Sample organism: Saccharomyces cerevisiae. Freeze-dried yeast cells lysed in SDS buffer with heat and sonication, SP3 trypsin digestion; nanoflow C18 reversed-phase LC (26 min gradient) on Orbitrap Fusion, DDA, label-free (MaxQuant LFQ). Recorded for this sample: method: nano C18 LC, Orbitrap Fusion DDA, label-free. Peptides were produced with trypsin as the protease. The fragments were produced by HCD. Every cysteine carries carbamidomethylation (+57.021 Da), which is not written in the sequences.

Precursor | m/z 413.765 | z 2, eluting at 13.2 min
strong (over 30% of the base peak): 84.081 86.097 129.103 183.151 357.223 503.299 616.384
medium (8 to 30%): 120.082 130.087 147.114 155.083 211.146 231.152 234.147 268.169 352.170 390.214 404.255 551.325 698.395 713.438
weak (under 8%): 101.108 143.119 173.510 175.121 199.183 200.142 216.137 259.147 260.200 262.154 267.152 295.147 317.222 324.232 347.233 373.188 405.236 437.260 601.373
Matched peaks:
- 175.12: y1
- 262.15: y2
- 390.21: y3
- 503.30: y4
- 616.38: y5
- 713.44: y6
- 357.22: y6²⁺
- 211.15: b2
- 324.23: b3
- 373.19: y3-NH3
- 183.15: a2
- 86.10: Imm-L/I
Match: LPLIQSR - 99%
PTMs: none
Explained intensity: 46%
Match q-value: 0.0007
From protein: Aspartate--tRNA ligase, cytoplasmic (DPS1, P04802)
Residues: 78-84
Species: Saccharomyces cerevisiae
Measured neutral mass: 825.515 Da
Order taken from the database: none